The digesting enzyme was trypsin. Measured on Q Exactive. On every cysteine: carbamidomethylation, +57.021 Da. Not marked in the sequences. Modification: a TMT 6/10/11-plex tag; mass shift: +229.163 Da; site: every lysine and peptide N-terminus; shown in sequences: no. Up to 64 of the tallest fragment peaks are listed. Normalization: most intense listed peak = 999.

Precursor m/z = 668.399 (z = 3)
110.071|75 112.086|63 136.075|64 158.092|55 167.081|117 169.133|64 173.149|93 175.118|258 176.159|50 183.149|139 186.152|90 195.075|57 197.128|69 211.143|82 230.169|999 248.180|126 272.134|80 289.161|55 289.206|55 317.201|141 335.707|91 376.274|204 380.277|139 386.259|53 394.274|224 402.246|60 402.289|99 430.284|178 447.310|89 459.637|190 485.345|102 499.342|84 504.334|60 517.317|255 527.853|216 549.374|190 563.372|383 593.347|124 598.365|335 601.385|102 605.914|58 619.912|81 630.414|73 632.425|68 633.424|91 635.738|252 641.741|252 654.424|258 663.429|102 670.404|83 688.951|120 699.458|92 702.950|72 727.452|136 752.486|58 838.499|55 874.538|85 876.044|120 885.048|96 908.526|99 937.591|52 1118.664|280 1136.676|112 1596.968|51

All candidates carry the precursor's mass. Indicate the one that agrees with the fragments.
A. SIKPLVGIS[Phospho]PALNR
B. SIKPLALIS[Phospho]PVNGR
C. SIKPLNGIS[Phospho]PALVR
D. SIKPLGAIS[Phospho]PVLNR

D, SIKPLGAIS[Phospho]PVLNR.

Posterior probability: 99%
Peak labels:
112.086 imm. R-17
158.092 y1-17
175.118 y1
230.169 tag ion
272.134 y2-17
289.161 y2
289.206 a1
317.201 b1
394.274 b3^2
402.246 y3
402.289 a2
430.284 b2
499.342 b5^2
527.853 b6^2
563.372 b7^2
598.365 y5
619.912 b8^2
635.738 precursor-98^3
654.424 b9-98^2
702.950 b10-98^2
752.486 b11-98^2
908.526 y9-98
1118.664 y11-98